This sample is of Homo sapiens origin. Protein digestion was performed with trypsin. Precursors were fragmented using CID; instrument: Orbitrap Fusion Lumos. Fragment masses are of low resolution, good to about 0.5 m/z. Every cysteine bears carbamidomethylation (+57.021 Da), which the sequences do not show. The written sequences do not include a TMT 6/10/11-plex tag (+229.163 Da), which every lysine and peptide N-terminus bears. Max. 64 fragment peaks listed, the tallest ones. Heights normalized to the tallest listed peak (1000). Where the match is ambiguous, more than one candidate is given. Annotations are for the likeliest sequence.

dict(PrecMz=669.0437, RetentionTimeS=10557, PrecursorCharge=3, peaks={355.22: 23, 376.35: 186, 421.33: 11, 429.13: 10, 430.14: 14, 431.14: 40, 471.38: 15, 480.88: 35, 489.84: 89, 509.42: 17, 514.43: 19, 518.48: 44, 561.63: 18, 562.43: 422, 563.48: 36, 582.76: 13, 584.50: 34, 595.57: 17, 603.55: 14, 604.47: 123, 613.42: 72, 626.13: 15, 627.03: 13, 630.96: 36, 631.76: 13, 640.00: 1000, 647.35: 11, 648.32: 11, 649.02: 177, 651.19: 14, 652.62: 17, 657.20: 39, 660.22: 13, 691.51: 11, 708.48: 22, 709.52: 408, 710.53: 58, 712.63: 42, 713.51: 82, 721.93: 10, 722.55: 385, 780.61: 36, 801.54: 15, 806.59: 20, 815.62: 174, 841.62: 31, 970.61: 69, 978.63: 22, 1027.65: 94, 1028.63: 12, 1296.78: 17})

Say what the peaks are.
355.22 y3^2 | 376.35 y1 | 480.88 y6-H2O^2 | 489.84 y6^2 | 518.48 y7^2 | 562.43 y2 | 563.48 y2 iso1 | 584.50 b3 | 604.47 b9-H2O^2 | 613.42 b9^2 | 640.00 b10-H2O^2 | 649.02 b10^2 | 709.52 y3 | 710.53 y3 iso1 | 712.63 b4 | 713.51 b11-H2O^2 | 722.55 b11^2 | 780.61 y4 | 815.62 b12^2 or y12-H2O^2 | 841.62 b5 | 970.61 b6 | 978.63 y6 | 1027.65 b7 | 1028.63 b7 iso1 | 1296.78 b10

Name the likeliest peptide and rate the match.
1) QILQEEGPTAFWK (99%)

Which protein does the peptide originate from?
Mitochondrial thiamine pyrophosphate carrier (SLC25A19, Q9HC21), residues 68 to 80.